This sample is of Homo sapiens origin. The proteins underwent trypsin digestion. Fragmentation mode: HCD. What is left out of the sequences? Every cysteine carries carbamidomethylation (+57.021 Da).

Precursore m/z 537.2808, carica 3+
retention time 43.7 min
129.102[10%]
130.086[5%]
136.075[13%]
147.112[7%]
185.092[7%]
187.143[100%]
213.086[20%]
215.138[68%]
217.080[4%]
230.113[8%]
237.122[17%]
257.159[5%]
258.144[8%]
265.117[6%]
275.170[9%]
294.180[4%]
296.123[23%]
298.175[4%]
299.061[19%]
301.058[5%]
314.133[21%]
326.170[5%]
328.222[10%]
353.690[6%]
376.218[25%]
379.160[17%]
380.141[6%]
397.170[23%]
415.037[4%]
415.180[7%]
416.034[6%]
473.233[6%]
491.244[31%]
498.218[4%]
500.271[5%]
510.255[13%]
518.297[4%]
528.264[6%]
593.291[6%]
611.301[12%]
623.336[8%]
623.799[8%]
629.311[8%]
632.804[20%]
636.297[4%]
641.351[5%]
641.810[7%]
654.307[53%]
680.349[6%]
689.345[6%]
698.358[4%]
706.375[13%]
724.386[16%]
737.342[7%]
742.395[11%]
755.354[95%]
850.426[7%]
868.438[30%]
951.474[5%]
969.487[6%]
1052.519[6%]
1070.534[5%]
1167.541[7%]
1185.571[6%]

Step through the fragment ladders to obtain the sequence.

The neutral mass calculated from the precursor m/z 537.2808 and charge 3+ is 1608.821 Da.

In the y series, reading runs from the C-terminus and begins at water plus a proton (19.018):
y1 147.112: +128.094 = K
y2 275.170: +128.058 = Q
y3 376.218: +101.048 = T
y4 491.244: +115.026 = D
y5 654.307: +163.063 = Y
y6 755.354: +101.047 = T
y7 868.438: +113.084 = L/I
y8 969.487: +101.049 = T
y9 1070.534: +101.047 = T
From: last y ion; to: whole peptide (MH+); difference: 539.29 = an open gap

The b ladder begins at 1.007 (a proton) and is read from the N-terminus:
b2 215.138: +214.131 = a gap that could be L/I + T
b3 328.222: +113.084 = L/I
b(n) 641.351: +313.129 = an open gap
b(n) 742.395: +101.044 = T

Across the two ladders, b 328.222 to the complement of y 1070.534: 212.08 = a gap that could be D + P

Putting the steps together: {214.131}L{212.08}TTLTYDTQK. This is not a full sequence. I and L are not distinguished.

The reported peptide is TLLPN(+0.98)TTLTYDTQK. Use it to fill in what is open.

214.131 Da is TL, whose residues add up to 214.132.
212.08 Da is PN(+0.98), whose residues add up to 212.080.
Whole peptide: calculated 1608.825 Da, measured 1608.821.

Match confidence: 0.99
Ions assigned: {"187.143": "a2+", "755.354": "y6+", "215.138": "b2+", "654.307": "y5+", "491.244": "y4+", "868.438": "y7+", "376.218": "y3+", "296.123": "internal PN(+0.98)T-H2O", "314.133": "internal PN(+0.98)T", "213.086": "internal PN(+0.98)", "632.804": "y11-H2O++", "237.122": "y4-H2O++", "724.386": "b7-H2O+", "136.075": "Imm-Y", "742.395": "b7+", "129.102": "y1-H2O+", "328.222": "b3+", "275.170": "y2+", "230.113": "internal TQ", "629.311": "internal PN(+0.98)TTLT", "258.144": "y2-NH3+", "623.336": "b6-H2O+", "185.092": "internal PN(+0.98)-CO", "737.342": "y6-H2O+", "147.112": "y1+", "415.180": "internal PN(+0.98)TT", "1167.541": "y10-H2O+", "641.810": "y11++", "850.426": "y7-H2O+", "380.141": "internal TYD", "473.233": "y4-H2O+", "689.345": "y12-H2O++", "265.117": "internal TY", "1052.519": "y9-H2O+", "528.264": "internal PN(+0.98)TTL", "969.487": "y8+", "641.351": "b6+", "951.474": "y8-H2O+", "1070.534": "y9+", "130.086": "y1-NH3+", "257.159": "y2-H2O+", "326.170": "internal LPN(+0.98)", "217.080": "internal N(+0.98)T", "698.358": "y12++", "636.297": "y5-H2O+"}